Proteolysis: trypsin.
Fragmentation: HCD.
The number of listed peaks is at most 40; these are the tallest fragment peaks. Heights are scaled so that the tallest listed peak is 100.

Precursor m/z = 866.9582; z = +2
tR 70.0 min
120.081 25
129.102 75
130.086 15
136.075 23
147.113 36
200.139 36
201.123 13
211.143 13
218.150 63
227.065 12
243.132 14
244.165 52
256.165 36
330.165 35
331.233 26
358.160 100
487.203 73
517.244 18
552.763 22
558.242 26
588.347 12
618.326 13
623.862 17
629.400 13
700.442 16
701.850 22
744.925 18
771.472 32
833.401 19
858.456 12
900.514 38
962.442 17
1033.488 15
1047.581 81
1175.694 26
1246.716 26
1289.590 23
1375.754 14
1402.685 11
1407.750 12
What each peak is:
147.113 → y1+
218.150 → y2+
331.233 → y3+
629.400 → y6+
700.442 → y7+
771.472 → y8+
900.514 → y9+
1047.581 → y10+
588.347 → y11++
1246.716 → y12+
623.862 → y12++
1375.754 → y13+
744.925 → y14++
358.160 → b3+
487.203 → b4+
558.242 → b5+
833.401 → b7+
962.442 → b8+
1033.488 → b9+
517.244 → b9++
552.763 → b10++
1289.590 → b12+
1402.685 → b13+
701.850 → b13++
129.102 → y1-H2O+
130.086 → y1-NH3+
200.139 → y2-H2O+
201.123 → y2-NH3+
227.065 → b2-H2O+
330.165 → a3+
243.132 → internal LE
120.081 → F immonium
Candidate: (ac)-SDLEAKFEAAANLIAK
Posterior probability: 99%
Modified residues: acetylation on the N-terminus
Formula: C77H125N19O26
Precursor mass error: -1.4 ppm
Order not fixed by the main ion series: S1-D2, A11-N12